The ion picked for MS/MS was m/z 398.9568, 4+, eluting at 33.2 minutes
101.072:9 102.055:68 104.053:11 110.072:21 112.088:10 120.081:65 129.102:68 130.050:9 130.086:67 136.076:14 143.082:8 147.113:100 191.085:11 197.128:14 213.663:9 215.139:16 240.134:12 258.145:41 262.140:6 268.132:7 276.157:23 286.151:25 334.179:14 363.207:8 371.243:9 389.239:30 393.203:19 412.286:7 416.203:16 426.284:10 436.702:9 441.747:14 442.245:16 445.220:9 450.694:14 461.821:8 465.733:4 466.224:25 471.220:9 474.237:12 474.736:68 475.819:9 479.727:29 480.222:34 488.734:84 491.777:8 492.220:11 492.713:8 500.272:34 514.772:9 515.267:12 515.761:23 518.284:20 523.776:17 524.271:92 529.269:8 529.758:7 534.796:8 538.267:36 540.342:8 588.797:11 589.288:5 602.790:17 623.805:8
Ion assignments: 147.113 is y1; 276.157 is y2; 389.239 is y3; 518.284 is y4; 523.776 is y9++; 286.151 is b2; 445.220 is b7++; 488.734 is b8++; 538.267 is b9++; 602.790 is b10++; 129.102 is y1-H2O; 130.086 is y1-NH3; 258.145 is y2-H2O; 500.272 is y4-H2O; 514.772 is y9-H2O++; 515.267 is y9-NH3++; 588.797 is y10-NH3++; 436.702 is b7-NH3++; 479.727 is b8-H2O++; 480.222 is b8-NH3++; 529.269 is b9-H2O++; 529.758 is b9-NH3++; 102.055 is immonium E; 112.088 is immonium R-NH3; 120.081 is immonium F
Peptide call: RENFERGSVELEK
Match confidence: confident
Mods: none | Formula: C67H109N21O24 | Calculated monoisotopic mass: 1591.7954 Da | Backbone bonds with an ion: 8 of 12 | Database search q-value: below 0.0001 | Precursor neutral mass: 1591.798 Da

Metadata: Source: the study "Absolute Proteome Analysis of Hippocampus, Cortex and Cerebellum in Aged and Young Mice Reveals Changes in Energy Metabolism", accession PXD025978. Sample organism: Mus musculus. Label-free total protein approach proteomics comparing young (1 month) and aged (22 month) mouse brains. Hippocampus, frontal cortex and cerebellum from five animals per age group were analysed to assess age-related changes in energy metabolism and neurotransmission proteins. The peptides come from proteins digested with trypsin. Acquisition: HCD on Q Exactive HF.